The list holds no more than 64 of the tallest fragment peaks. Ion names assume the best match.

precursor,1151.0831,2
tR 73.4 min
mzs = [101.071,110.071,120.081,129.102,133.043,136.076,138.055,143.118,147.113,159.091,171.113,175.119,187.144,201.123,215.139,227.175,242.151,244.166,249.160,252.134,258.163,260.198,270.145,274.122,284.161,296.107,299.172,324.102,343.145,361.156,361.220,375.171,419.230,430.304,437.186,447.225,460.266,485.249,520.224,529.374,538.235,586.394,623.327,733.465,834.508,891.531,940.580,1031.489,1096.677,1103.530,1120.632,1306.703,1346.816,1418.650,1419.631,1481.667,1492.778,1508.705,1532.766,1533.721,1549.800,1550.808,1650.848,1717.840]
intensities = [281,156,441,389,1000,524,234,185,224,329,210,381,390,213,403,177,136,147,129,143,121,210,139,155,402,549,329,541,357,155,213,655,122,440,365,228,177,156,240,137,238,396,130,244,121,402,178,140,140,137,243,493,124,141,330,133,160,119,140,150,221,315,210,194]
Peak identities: {"147.11": "y1", "260.20": "y2", "430.30": "y4", "529.37": "y5", "586.39": "y6", "733.47": "y7", "834.51": "y8", "891.53": "y9", "1120.63": "y11", "1306.70": "y13", "1492.78": "y14", "1549.80": "y15", "1650.85": "y16", "215.14": "b2", "375.17": "b3", "538.24": "b4", "129.10": "y1-H2O", "1532.77": "y15-NH3", "520.22": "b4-H2O", "187.14": "a2", "143.12": "int GL-CO", "171.11": "int GL", "227.18": "int LL", "274.12": "int LC[+57.0215]", "296.11": "int C[+57.0215]Y-CO", "324.10": "int C[+57.0215]Y", "437.19": "int LC[+57.0215]Y", "101.07": "imm Q", "120.08": "imm F", "133.04": "imm C(cam)", "136.08": "imm Y", "159.09": "imm W", "1550.81": "y15 13C"}
Ranking: {"TLC[+57.0215]YITGWGETQGTFGVGLLK": "confident"}
Mods: carbamidomethylation on C3
Error: +0.2 ppm
Explained intensity: 65%
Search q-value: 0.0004
Protein match: Plasminogen (PLG, A0A6J2DWR4)
Taxon: Zalophus californianus
Precursor neutral mass: 2300.152 Da
Order taken from the database: T1-L2, G9-E10, T11-Q12, G18-L19

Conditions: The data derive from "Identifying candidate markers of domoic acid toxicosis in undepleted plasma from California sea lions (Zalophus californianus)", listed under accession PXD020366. The sample comes from Zalophus californianus. Recorded for this sample: material: plasma, undepleted. Proteins were subjected to digestion with trypsin. Tandem mass spectra were obtained on Orbitrap Fusion Lumos.